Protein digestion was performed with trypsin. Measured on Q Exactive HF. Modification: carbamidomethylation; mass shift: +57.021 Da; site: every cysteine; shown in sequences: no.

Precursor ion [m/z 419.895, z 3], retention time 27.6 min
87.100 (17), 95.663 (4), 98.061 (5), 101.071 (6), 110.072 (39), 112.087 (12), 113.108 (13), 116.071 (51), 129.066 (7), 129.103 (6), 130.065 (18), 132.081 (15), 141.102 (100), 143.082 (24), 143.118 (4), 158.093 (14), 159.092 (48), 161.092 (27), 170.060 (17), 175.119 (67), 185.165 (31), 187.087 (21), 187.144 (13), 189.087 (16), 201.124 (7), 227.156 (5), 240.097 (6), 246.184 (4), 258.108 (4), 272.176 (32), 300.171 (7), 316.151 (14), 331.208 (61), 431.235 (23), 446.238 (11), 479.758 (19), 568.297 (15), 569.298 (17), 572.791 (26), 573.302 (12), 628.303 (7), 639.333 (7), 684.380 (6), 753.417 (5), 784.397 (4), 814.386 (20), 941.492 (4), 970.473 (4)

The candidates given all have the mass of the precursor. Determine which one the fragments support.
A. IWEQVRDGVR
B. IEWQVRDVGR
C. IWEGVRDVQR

A: IWEQVRDGVR.

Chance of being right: 99%
Ion assignments:
y1	175.119
y3	331.208
y4	446.238
y8 2+	479.758
y9 2+	572.791
b2	300.171
y1-NH3	158.093
y6-NH3	684.380
y8-NH3	941.492
a2	272.176
imm(Q)	101.071
imm(R-NH3)	112.087
imm(W)	159.092